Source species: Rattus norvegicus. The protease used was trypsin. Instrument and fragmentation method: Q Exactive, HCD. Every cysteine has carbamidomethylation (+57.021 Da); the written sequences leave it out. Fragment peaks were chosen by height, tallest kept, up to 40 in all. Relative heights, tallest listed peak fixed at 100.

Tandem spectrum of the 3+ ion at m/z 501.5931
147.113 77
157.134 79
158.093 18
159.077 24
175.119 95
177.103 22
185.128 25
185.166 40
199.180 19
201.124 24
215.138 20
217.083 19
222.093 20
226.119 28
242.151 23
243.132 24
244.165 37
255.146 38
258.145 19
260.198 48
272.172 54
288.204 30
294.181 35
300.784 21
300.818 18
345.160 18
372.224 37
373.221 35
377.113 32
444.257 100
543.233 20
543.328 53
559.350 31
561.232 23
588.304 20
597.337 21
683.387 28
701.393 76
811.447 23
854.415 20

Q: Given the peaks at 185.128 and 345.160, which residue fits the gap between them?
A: Difference 160.032, in line with cysteine (C) with carbamidomethylation (residue mass 160.031).

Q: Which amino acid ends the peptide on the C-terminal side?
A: Arginine, written R.

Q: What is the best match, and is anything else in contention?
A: ALCSELQGTVATPR
Confidence: 99%

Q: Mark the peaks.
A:
157.134 a2
158.093 y1-NH3
159.077 internal GT
175.119 y1
185.128 b2
201.124 internal TV
215.138 internal EL-CO
217.083 internal SE
242.151 internal LQ
243.132 internal EL
255.146 y2-NH3
258.145 internal GTV
272.172 y2
345.160 b3
373.221 y3
377.113 internal CSE
444.257 y4
543.328 y5
561.232 b5
683.387 y7-H2O
701.393 y7
811.447 y8-H2O

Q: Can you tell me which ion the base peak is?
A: The ion y4 gives the peak at m/z 444.257; it corresponds to the last 4 residues (ATPR), charge 1+.

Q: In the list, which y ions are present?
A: y1, y2, y3, y4, y5 and y7.

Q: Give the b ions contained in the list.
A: b2, b3 and b5.